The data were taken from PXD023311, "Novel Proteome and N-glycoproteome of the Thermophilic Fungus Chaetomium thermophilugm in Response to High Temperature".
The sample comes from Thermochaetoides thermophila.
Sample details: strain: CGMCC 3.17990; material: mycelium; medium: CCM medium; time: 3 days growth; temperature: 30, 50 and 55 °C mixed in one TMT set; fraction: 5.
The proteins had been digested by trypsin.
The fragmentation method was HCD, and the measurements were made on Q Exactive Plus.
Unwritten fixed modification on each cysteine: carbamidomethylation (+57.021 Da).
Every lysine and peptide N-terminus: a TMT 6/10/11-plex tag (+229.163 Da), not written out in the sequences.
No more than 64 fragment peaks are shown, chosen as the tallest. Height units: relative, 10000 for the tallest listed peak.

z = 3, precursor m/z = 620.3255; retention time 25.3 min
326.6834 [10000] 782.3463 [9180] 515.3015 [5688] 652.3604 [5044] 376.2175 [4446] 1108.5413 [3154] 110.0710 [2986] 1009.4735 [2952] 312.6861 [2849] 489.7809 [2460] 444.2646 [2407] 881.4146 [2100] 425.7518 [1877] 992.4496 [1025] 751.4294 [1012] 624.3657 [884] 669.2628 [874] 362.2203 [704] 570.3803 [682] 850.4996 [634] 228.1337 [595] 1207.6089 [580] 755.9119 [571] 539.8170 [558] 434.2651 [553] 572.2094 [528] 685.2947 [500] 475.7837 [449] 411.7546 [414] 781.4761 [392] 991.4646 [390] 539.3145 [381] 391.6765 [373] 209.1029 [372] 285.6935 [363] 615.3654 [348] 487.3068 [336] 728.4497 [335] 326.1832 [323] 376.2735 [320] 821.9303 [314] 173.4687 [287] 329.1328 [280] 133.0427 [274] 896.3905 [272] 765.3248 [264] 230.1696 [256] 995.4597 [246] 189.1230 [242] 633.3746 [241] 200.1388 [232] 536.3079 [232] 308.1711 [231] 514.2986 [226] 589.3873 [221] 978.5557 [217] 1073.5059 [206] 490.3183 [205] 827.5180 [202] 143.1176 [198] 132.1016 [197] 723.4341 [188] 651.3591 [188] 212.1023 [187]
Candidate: none found